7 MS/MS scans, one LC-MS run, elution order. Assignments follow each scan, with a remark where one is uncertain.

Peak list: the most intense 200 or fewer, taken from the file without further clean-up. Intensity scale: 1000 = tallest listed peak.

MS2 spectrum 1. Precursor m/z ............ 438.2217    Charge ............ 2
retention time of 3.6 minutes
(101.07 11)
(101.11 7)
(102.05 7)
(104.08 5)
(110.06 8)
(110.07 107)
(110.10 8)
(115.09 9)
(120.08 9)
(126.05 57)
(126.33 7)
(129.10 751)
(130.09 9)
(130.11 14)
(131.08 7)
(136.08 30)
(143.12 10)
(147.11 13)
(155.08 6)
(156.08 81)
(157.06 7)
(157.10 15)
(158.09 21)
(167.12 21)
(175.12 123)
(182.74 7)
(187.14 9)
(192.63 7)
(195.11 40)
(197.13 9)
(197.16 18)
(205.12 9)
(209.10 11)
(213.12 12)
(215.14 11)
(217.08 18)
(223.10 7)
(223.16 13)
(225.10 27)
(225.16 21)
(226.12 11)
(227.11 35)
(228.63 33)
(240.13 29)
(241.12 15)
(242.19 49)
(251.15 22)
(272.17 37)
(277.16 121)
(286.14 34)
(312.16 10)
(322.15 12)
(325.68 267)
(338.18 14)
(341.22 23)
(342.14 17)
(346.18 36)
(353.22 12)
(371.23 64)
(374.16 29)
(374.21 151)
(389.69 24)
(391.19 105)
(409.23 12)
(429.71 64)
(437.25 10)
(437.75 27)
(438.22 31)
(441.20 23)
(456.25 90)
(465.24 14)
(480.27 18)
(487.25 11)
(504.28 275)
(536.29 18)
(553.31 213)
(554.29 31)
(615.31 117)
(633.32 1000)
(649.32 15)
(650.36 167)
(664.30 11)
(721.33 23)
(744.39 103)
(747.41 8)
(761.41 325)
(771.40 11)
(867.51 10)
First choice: unassigned

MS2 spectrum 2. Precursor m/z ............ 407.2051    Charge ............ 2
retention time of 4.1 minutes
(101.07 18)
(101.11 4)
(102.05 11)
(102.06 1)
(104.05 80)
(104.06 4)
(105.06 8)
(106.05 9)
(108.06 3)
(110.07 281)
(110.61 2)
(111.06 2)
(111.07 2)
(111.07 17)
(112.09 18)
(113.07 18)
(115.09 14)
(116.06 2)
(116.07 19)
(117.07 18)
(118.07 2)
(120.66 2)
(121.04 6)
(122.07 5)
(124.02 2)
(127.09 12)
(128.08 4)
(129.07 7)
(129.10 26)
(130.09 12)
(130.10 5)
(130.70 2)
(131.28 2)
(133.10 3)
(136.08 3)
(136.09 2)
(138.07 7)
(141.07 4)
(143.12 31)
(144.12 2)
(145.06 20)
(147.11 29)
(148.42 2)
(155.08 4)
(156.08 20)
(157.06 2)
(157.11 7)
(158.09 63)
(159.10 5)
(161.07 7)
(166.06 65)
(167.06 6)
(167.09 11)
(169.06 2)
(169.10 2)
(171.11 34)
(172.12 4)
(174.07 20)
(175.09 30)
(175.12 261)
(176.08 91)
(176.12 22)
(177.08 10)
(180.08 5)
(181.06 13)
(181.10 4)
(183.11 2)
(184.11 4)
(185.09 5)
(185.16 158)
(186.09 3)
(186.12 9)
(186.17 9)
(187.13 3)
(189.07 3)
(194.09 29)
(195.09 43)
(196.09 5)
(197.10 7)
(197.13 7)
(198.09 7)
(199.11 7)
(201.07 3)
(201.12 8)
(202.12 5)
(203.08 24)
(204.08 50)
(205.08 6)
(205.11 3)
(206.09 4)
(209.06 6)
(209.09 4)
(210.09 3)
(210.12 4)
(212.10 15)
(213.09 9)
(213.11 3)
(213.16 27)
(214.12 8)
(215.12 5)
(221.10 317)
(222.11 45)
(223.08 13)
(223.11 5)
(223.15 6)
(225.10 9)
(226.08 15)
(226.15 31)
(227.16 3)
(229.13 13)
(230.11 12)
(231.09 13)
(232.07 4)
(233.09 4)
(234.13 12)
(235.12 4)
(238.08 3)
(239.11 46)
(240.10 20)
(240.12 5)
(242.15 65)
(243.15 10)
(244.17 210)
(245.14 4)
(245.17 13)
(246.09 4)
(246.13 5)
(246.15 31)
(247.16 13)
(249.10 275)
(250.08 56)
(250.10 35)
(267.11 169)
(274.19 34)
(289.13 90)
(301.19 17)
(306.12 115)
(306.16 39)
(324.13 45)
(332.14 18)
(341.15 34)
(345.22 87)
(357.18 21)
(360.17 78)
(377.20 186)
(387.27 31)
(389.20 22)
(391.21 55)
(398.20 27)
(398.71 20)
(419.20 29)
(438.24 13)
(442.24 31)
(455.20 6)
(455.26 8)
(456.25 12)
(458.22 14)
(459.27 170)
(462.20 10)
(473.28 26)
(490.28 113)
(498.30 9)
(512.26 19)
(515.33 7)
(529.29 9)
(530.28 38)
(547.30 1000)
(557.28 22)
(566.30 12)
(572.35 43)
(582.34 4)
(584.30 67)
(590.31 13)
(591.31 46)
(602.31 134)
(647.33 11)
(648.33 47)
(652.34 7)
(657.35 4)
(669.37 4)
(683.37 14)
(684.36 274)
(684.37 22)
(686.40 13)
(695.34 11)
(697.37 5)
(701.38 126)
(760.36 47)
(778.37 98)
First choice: EHGIAMR (firm)
Labelled peaks: 102.05 a1, 104.05 immonium M, 105.06 immonium M+i, 110.07 immonium H, 112.09 immonium R-17, 143.12 int(GI-28), 144.12 int(GI-28)+i, 157.11 y1-18, 158.09 y1-17, 159.10 y1-17+i, 167.09 int(HG-28), 171.11 int(GI), 172.12 int(GI)+i, 175.12 y1, 176.12 y1+i, 195.09 int(HG), 196.09 int(HG)+i, 203.08 int(AM), 239.11 a2, 242.15 int(GIA), 243.15 int(GIA)+i, 249.10 b2-18, 250.10 b2-18+i, 267.11 b2, 289.13 y2-17, 306.12 b3-18, 306.16 y2, 324.13 b3, 360.17 y3-17, 377.20 y3, 398.20 precursor-18^2, 419.20 b4-18, 490.28 y4, 530.28 y5-17, 547.30 y5, 684.36 y6

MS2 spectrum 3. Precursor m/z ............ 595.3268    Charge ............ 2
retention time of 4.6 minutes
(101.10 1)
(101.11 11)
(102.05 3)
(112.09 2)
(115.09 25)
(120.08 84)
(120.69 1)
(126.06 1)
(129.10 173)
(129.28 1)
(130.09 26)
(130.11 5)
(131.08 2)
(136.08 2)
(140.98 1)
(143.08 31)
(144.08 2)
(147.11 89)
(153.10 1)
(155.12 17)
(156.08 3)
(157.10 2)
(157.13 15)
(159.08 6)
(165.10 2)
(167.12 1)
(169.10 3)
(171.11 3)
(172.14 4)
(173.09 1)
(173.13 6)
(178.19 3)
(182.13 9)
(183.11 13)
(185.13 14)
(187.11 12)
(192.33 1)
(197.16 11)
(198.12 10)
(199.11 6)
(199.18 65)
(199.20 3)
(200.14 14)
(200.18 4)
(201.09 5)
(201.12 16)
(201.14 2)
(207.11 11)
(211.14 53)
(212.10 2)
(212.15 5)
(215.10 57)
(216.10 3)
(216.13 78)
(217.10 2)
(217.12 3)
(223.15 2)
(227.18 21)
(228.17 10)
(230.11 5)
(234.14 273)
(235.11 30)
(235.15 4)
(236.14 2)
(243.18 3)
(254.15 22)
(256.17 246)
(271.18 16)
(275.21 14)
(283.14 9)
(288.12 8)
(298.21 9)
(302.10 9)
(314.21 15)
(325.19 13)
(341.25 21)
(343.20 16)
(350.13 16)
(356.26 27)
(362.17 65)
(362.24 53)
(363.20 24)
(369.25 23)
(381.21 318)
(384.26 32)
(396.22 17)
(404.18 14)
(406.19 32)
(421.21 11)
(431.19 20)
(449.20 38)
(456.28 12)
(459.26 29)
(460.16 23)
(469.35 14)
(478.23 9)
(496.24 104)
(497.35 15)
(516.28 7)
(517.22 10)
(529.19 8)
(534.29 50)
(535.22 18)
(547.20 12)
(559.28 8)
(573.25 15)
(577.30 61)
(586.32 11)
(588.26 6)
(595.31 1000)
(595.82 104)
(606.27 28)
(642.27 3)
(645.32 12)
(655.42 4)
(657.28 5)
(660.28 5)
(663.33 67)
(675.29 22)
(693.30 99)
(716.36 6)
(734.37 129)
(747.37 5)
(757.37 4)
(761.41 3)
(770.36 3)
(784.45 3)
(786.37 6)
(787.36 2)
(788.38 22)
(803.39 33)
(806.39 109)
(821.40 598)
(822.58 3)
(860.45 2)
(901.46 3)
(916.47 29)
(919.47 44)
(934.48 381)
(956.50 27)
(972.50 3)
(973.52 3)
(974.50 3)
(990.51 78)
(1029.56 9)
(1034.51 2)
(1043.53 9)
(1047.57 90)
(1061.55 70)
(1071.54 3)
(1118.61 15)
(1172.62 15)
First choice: no peptide assigned

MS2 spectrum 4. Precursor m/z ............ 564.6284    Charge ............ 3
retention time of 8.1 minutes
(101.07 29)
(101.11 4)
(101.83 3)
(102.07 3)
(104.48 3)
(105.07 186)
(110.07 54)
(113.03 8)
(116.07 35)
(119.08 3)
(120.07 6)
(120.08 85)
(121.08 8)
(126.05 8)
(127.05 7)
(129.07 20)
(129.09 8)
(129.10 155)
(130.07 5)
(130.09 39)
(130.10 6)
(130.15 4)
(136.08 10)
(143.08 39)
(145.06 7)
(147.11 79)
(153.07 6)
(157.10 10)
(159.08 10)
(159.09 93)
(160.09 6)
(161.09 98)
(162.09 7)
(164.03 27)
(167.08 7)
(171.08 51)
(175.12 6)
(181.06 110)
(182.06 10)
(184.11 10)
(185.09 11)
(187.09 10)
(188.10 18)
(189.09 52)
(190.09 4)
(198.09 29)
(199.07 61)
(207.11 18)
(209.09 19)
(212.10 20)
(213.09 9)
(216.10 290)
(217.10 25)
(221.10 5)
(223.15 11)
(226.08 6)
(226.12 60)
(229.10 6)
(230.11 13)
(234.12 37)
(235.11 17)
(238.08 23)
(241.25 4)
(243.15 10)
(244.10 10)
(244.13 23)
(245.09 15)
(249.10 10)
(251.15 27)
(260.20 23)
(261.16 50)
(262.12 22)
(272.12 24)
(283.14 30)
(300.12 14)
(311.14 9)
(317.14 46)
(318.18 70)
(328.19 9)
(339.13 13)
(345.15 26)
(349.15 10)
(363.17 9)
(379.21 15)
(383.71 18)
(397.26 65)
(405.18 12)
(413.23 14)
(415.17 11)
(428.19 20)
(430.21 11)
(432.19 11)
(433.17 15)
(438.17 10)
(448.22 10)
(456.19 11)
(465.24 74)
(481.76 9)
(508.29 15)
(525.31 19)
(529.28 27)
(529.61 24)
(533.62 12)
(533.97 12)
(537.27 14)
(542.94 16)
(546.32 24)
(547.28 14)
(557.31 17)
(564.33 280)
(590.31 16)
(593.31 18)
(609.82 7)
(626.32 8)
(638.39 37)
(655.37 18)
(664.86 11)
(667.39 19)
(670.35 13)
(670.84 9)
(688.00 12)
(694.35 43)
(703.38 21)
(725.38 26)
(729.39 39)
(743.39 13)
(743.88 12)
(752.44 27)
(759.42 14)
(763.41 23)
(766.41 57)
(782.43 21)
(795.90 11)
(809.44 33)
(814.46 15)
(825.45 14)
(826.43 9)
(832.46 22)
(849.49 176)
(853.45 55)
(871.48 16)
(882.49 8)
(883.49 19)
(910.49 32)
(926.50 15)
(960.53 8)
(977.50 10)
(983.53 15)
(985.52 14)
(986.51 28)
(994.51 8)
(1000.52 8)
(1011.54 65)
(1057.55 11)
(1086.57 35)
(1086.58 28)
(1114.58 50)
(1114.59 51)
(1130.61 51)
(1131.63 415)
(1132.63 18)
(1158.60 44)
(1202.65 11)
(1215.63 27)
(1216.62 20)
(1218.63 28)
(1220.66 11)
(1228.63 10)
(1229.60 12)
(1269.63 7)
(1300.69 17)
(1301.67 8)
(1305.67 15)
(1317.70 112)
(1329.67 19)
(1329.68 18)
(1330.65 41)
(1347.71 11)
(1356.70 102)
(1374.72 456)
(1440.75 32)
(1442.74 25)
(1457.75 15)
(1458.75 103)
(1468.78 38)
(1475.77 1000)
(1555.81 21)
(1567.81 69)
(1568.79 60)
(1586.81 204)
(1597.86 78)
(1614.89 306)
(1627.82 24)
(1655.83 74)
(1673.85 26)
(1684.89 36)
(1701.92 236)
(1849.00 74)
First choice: no peptide assigned

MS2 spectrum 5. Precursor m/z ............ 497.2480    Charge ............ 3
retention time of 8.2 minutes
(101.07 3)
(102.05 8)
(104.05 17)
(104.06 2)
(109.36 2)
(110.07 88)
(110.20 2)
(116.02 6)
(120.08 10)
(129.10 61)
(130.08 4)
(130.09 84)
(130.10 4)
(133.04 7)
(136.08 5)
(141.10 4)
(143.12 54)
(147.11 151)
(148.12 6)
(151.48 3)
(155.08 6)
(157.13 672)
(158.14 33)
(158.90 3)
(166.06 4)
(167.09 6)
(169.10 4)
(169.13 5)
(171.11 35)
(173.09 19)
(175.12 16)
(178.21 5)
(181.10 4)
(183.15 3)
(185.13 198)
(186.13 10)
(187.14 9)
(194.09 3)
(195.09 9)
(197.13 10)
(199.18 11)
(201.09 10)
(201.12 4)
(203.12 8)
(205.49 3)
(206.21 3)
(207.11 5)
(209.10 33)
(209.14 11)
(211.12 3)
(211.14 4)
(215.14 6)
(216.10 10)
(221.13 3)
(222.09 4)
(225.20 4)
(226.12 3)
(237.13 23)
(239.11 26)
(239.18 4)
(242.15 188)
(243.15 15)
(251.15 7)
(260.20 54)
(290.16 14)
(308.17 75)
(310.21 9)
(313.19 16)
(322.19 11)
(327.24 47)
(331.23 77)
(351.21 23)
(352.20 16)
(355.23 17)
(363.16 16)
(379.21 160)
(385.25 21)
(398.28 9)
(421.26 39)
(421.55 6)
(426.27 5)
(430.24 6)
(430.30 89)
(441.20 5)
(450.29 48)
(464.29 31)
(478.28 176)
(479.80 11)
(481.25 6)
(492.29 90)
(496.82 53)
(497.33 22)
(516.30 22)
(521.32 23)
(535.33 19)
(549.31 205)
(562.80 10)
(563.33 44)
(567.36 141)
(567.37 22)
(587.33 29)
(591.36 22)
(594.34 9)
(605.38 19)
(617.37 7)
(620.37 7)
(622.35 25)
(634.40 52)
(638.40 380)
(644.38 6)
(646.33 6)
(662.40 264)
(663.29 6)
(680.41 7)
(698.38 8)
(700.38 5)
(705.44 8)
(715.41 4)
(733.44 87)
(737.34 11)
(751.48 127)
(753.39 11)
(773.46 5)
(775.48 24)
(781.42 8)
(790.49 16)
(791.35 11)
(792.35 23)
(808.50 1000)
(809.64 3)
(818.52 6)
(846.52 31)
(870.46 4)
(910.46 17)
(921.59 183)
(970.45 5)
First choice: ITHPAGC(cam)MSQFIK (good)
Labelled peaks: 101.07 immonium Q, 104.05 immonium M, 110.07 immonium H, 120.08 immonium F, 129.10 y1-18, 130.09 y1-17, 130.10 y1-18+i, 133.04 immonium C(cam), 147.11 y1, 148.12 y1+i, 187.14 a2, 197.13 b2-18, 215.14 b2, 260.20 y2, 352.20 b3, 622.35 y5, 737.34 b7, 753.39 y6, 970.45 y8
Further peaks fit a co-eluting peptide: LLHTLEGHAMPIR [z=3] - 175.12 y1, 385.25 y3, 587.33 y5, 781.42 y7, 910.46 y8

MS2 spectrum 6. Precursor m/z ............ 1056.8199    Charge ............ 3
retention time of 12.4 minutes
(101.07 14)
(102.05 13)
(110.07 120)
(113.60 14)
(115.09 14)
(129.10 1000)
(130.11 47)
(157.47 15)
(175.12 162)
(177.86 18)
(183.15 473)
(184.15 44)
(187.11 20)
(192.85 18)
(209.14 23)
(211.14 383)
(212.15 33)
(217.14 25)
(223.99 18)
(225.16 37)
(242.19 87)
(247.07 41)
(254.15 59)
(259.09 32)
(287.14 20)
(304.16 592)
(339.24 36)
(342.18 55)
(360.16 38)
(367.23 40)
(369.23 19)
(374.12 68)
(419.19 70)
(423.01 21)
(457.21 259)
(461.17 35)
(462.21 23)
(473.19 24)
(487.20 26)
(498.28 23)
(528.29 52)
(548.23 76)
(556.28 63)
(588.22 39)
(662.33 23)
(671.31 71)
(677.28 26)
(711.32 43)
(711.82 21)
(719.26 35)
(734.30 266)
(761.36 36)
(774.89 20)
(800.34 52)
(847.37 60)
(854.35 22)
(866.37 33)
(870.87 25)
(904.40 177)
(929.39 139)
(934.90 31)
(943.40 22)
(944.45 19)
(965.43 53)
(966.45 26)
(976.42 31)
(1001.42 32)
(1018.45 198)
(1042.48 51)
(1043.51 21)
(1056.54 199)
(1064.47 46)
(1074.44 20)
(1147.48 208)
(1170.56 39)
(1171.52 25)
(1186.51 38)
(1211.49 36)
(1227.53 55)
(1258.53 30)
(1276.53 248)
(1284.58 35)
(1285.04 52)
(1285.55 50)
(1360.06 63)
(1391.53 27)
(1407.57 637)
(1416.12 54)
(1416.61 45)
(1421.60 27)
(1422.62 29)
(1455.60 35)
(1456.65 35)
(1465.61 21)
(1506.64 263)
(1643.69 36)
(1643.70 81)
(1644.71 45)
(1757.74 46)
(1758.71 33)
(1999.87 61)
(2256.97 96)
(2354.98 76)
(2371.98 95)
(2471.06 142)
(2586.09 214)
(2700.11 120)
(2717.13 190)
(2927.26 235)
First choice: LKPLMDVDEEIQNHVMEENGIGEEDER (firm)
Labelled peaks: 101.07 immonium Q, 102.05 immonium E, 110.07 immonium H, 175.12 y1, 183.15 int(PL-28), 184.15 int(PL-28)+i, 211.14 int(PL), 212.15 int(PL)+i, 225.16 b2-17, 242.19 b2, 247.07 int(MD), 259.09 int(EE), 287.14 y2-17, 304.16 y2, 339.24 b3, 342.18 int(PLM), 360.16 int(LMD), 374.12 int(DEE), 419.19 y3, 457.21 int(PLMD), 461.17 int(MDVD), 473.19 int(VDEE), 487.20 int(DEEI), 548.23 y4, 556.28 int(PLMDV), 671.31 int(PLMDVD), 677.28 y5, 734.30 y6, 847.37 y7, 870.87 y15-17^2, 904.40 y8, 934.90 y16-17^2, 943.40 y16^2, 976.42 y25^3, 1001.42 y9-17, 1018.45 y9, 1064.47 y18^2, 1147.48 y10, 1170.56 b10, 1186.51 y20^2, 1227.53 y21-17^2, 1258.53 y11-18, 1276.53 y11, 1285.04 y22-17^2, 1407.57 y12, 1506.64 y13, 1643.69 y14, 1644.71 y14+i, 1757.74 y15, 2256.97 y19, 2354.98 y20-17, 2371.98 y20, 2471.06 y21, 2586.09 y22, 2700.11 y23-17, 2717.13 y23, 2927.26 y25

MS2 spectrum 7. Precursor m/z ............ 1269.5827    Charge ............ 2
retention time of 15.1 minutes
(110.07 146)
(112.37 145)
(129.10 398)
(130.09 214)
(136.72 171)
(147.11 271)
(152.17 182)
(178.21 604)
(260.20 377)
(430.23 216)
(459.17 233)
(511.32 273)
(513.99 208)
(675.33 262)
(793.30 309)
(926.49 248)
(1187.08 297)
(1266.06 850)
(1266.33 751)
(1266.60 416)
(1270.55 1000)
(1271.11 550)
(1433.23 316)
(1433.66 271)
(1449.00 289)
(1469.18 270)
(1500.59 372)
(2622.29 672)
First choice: no confident match

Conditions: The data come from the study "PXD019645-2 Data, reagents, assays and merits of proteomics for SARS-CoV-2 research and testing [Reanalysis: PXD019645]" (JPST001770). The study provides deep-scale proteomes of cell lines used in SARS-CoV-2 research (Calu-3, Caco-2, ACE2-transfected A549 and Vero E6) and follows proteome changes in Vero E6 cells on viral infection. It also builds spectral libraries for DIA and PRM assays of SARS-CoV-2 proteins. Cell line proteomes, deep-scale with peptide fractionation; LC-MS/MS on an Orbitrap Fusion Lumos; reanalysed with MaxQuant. Digestion was done with trypsin. Note that the instrument was Orbitrap Fusion Lumos.